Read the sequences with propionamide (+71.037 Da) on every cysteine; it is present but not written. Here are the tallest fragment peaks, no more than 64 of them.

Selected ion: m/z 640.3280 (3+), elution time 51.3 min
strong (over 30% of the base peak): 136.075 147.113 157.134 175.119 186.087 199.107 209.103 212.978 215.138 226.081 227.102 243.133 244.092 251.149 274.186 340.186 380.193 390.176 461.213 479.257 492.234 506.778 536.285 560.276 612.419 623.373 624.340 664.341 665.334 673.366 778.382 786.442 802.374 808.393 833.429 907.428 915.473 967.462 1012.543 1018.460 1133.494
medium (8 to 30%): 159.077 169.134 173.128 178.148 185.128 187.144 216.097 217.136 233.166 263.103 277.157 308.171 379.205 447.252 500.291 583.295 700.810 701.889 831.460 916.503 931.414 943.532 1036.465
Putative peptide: IHEVGQNEPELLVAHAY
Probability correct: 99%
Modifications: none
Precursor mass error: +1.9 ppm
Explained intensity: 38%
Backbone bonds with an ion: 12 of 16
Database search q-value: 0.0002
Protein: heme oxygenase (biliverdin-producing) (HMOX2, F1MTY9)
Protein positions: 158-174
Residues whose order the peaks leave open: I1-H2, P9-E10, H15-Y17
Identified fragments: 623.373 = internal PELLVA | 1012.543 = y_9 | 664.341 = b_6 | 907.428 = b_8 | 778.382 = b_7 | 390.176 = y_3 | 380.193 = b_3 | 560.276 = y_5 | 251.149 = b_2 | 136.075 = Y immonium | 786.442 = y_7 | 506.778 = y_9^2 | 673.366 = y_6 | 461.213 = y_4 | 479.257 = b_4 | 340.186 = internal PEL | 536.285 = b_5 | 379.205 = internal VAHA | 308.171 = internal VAH

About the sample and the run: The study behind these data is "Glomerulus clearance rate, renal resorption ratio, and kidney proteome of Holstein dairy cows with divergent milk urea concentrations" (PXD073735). The sample material stems from Bos taurus. Experimental condition: strain: German Holstein; material: kidney cortex and medulla; medium: total mixed ration, 15% crude protein. Digestion of the proteins employed trypsin. Instrument used: Q Exactive HF.